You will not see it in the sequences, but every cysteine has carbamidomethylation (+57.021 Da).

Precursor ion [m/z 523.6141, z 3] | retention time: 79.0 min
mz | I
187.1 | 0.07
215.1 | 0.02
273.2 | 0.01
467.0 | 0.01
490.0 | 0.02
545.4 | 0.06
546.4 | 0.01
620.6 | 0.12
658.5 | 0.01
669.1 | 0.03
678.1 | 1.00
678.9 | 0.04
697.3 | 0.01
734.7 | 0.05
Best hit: TLDYRFDIPTISK
Probability correct: 90%
Other contenders: none close
Monoisotopic mass: 1567.8246 Da
Mass error: -2.6 ppm
Explained intensity: 92%
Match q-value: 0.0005
From protein: Alanine--tRNA ligase (alaS, Q601M2)
Protein's organism: Mesomycoplasma hyopneumoniae
Stretches of unproven order: Y4-D7, P9-K13
Labelled peaks: {"y(11)^2": 678.1, "y(10)^2": 620.6, "a(2)": 187.1, "y(5)": 545.4, "y(12)^2": 734.7, "b(2)": 215.1, "y(5)+i": 546.4, "y(6)": 658.5}

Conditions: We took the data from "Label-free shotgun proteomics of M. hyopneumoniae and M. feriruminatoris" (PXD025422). Species in the dataset: Mesomycoplasma hyopneumoniae 232 and Mycoplasma feriruminatoris. Washed cell pellets lysed in urea or SDS (FASP) buffer, reduced, alkylated, digested with Lys-C then trypsin, C18 desalted; nanoLC C18 120 min gradient on LTQ-Orbitrap Velos Pro, positive DDA top-20 CID. Sample conditions: strain: 232; material: cells; medium: Hayflick medium without glucose with 0.5% sodium pyruvate; time: 48 h growth. The sample was digested using trypsin. Instrument = LTQ Orbitrap Velos; fragmentation = CID. Fragments were measured at unit resolution, so match them within 0.5 m/z.